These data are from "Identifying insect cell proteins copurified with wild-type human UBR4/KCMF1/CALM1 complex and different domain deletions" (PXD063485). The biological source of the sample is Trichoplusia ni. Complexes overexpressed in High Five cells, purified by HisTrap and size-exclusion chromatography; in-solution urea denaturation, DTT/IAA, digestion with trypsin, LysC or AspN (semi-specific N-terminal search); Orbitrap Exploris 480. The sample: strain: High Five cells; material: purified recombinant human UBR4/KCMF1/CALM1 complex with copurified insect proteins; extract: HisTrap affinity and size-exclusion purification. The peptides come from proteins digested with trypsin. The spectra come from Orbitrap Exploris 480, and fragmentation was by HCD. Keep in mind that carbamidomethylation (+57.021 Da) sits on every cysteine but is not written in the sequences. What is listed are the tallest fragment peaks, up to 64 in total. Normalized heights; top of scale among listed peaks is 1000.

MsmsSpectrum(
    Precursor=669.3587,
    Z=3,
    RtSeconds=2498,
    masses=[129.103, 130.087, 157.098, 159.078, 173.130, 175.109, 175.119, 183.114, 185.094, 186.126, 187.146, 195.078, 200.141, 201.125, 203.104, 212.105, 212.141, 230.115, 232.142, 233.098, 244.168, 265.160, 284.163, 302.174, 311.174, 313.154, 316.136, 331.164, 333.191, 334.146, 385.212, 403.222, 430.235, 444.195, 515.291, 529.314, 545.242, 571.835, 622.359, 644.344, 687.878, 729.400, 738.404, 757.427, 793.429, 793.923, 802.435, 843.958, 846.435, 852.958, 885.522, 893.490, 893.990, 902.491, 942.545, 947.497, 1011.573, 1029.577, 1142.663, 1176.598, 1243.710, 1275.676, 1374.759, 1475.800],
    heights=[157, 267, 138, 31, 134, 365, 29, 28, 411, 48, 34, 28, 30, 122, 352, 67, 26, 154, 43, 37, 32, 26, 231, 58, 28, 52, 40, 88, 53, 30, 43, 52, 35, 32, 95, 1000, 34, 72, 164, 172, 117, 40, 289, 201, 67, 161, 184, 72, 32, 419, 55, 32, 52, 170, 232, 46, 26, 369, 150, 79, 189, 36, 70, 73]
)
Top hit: TTVTQTMTLSGKIDPVTGR
Certainty: confident
Alternatives: none found
Monoisotopic mass: 2005.0514 Da; Precursor mass error: +1.4 ppm; Share of listed intensity explained: 87%; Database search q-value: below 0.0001; Organism: Trichoplusia ni; Measured neutral mass: 2005.054 Da; Order taken from the database: P15-V16
Peak assignments:
mz,ion
175.119,y1
232.142,y2
333.191,y3
529.314,y5
265.160,y5 2+
644.344,y6
757.427,y7
885.522,y8
942.545,y9
1029.577,y10
515.291,y10 2+
1142.663,y11
571.835,y11 2+
1243.710,y12
622.359,y12 2+
1374.759,y13
687.878,y13 2+
1475.800,y14
738.404,y14 2+
802.435,y15 2+
852.958,y16 2+
902.491,y17 2+
203.104,b2
302.174,b3
403.222,b4
1011.573,y10-H2O
729.400,y14-H2O 2+
793.429,y15-H2O 2+
793.923,y15-NH3 2+
843.958,y16-H2O 2+
893.490,y17-H2O 2+
185.094,b2-H2O
284.163,b3-H2O
385.212,b4-H2O
175.109,a2
159.078,TG internal
173.130,TV-CO internal
183.114,TV-H2O internal
186.126,GK internal
201.125,TV internal
212.105,TQ-H2O internal
230.115,TQ internal
233.098,TM internal
313.154,TQT-H2O internal
316.136,TMT-H2O internal
331.164,TQT internal
334.146,TMT internal
430.235,TVTQ internal
893.990,y17-H2O 2+ isotope